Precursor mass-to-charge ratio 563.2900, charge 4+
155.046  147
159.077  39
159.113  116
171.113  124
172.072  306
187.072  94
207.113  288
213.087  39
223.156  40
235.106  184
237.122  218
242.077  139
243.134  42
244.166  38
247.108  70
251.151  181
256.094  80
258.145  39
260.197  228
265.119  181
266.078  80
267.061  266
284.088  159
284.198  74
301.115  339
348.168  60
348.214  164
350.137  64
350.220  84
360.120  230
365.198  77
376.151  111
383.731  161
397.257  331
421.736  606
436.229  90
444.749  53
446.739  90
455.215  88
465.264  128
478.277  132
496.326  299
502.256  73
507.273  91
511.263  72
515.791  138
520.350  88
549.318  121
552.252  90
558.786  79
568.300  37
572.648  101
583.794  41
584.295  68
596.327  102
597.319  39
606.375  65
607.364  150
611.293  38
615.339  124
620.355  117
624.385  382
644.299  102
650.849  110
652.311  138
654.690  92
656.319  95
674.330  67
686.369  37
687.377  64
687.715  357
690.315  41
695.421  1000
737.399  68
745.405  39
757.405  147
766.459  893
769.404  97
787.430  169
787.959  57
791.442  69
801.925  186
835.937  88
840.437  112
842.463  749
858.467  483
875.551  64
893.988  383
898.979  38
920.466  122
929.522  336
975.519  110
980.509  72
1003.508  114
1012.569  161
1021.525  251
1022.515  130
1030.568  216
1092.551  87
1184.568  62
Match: NGEYALERMGVTYAAQVHLK (confidence 0.99)
Modified residues: none; Chemical formula: C99H156N28O30S; Precursor error: +2.0 ppm; Cleavages seen: 14 of 19; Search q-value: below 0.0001; From protein: Sarcosine dehydrogenase, mitochondrial (Sardh, Q99LB7); Position in protein: 886-905; Protein's organism: Mus musculus; Residues the ladder does not order: N1-G2, R8-V11, L19-K20
Marked peaks: b2-NH3 (155.046) | int GE-CO (159.077) | b2 (172.072) | int GE (187.072) | int YA-CO (207.113) | int HL-CO (223.156) | int YA (235.106) | int TY-CO (237.122) | int LE (243.134) | int TY-H2O (247.108) | int HL (251.151) | int GVT (258.145) | y2 (260.197) | int TY (265.119) | b3-NH3 (284.088) | b3 (301.115) | y6(2+) (348.214) | int GEY (350.137) | int VHL (350.220) | y7(2+) (383.731) | y3 (397.257) | int AQVH (436.229) | y8(2+) (465.264) | int QVHL (478.277) | y4 (496.326) | y9-NH3(2+) (507.273) | y9(2+) (515.791) | b10-H2O(2+) (552.252) | p-H2O(4+) (558.786) | y15(3+) (572.648) | y16(3+) (596.327) | y5 (624.385) | b12-H2O(2+) (652.311) | y6 (695.421) | y13(2+) (737.399) | y7 (766.459) | y14(2+) (801.925) | y15(2+) (858.467) | y16(2+) (893.988) | y8 (929.522) | y17(2+) (975.519) | y9-H2O (1012.569) | y9 (1030.568)

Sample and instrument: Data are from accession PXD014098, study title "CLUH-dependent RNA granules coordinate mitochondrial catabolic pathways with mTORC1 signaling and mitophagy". The biological source of the sample is Mus musculus. Protein cleavage by trypsin. The instrument in this experiment was Q Exactive; ions were fragmented by HCD.